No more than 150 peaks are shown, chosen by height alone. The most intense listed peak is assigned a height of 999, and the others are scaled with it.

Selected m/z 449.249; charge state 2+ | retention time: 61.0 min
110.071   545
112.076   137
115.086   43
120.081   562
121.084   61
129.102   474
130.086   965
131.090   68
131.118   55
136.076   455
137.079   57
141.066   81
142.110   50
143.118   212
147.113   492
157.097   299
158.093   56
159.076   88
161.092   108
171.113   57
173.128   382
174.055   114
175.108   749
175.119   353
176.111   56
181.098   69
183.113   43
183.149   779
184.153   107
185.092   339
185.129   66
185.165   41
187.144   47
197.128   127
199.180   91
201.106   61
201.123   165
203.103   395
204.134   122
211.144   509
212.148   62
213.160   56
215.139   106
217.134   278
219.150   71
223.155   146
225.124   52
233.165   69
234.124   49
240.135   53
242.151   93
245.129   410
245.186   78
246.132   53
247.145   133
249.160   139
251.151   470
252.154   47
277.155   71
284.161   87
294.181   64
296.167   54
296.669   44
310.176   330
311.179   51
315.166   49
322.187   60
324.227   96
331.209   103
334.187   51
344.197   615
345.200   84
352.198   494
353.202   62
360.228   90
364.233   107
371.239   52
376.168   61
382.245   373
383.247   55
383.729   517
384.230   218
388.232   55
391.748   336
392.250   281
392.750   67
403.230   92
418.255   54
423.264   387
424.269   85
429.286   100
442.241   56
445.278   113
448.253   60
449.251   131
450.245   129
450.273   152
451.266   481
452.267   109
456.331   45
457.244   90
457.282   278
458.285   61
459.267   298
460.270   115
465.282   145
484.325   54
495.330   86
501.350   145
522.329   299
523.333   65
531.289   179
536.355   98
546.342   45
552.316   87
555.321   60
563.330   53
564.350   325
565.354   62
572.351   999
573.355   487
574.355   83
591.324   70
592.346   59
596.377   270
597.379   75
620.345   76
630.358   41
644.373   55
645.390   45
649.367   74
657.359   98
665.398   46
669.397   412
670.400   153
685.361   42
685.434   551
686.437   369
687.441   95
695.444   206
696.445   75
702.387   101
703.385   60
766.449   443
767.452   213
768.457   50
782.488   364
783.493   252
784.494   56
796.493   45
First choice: MPFVLYK (very strong, 99%)
Bonds covered: 6 of 6
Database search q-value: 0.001
Protein's organism: Dehalobacter restrictus
What each peak is: 130.086 (y1-NH3), 344.197 (int. PFV), 120.081 (immonium F), 383.729 (y6^2), 147.113 (y1), 129.102 (y1-H2O), 136.076 (immonium Y), 766.449 (y6), 669.397 (y5), 423.264 (y3), 310.176 (y2), 522.329 (y4), 457.282 (int. PFVL), 384.230 (y6^2 iso1), 767.452 (y6 iso1), 670.400 (y5 iso1), 449.251 (precursor^2), 360.228 (int. FVL), 424.269 (y3 iso1), 345.200 (int. PFV iso1), 620.345 (int. PFVLY), 131.090 (y1-NH3 iso1), 523.333 (y4 iso1), 458.285 (int. PFVL iso1), 376.168 (b3), 121.084 (immonium F iso1), 201.106 (a2), 137.079 (immonium Y iso1), 311.179 (y2 iso1), 768.457 (y6 iso2)

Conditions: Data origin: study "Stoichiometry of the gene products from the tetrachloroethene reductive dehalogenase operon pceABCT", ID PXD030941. The origin of the sample is Dehalobacter restrictus. The peptides result from digestion with trypsin. The spectra come from Orbitrap Exploris 480, and fragmentation was by HCD.